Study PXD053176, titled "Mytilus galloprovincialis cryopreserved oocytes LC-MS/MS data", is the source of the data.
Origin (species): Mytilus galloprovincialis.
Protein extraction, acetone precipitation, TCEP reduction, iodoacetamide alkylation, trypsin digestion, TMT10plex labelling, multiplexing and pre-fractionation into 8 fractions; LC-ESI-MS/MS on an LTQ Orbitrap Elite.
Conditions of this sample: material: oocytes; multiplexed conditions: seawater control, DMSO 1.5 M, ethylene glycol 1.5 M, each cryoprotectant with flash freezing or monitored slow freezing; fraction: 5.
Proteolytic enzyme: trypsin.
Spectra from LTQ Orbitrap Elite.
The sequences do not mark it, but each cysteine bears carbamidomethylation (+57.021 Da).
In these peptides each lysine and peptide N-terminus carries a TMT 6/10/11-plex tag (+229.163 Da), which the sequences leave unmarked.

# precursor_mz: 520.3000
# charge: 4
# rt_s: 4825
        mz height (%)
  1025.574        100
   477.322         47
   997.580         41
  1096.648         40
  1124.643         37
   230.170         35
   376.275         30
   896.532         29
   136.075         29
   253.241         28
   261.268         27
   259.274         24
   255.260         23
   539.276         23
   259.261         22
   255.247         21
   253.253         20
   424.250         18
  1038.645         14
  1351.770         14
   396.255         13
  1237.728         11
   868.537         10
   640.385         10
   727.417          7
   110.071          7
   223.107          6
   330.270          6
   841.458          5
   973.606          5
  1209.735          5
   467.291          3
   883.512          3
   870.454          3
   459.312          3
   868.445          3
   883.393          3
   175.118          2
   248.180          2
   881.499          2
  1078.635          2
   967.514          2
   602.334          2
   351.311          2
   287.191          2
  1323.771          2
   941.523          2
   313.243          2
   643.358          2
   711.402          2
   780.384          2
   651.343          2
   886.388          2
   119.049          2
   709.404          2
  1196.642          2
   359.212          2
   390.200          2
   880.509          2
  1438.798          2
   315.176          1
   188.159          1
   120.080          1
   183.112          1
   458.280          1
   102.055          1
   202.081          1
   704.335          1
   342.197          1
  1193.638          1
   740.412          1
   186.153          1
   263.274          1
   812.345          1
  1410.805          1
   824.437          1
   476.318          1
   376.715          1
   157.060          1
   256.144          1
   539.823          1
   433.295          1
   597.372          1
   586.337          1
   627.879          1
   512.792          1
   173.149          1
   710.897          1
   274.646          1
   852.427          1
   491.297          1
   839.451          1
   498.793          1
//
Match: RPTEGAIVERGSGYK [0.45] or anything else [0.55]
Explained peaks: [(102.055, "imm(E)"), (136.075, "imm(Y)"), (230.170, "tag ion"), (342.197, "y4++"), (376.275, "y1"), (376.715, "b5-H2O++"), (740.412, "y5"), (824.437, "b6-NH3"), (841.458, "b6"), (896.532, "y6"), (1025.574, "y7"), (1124.643, "y8"), (1237.728, "y9")]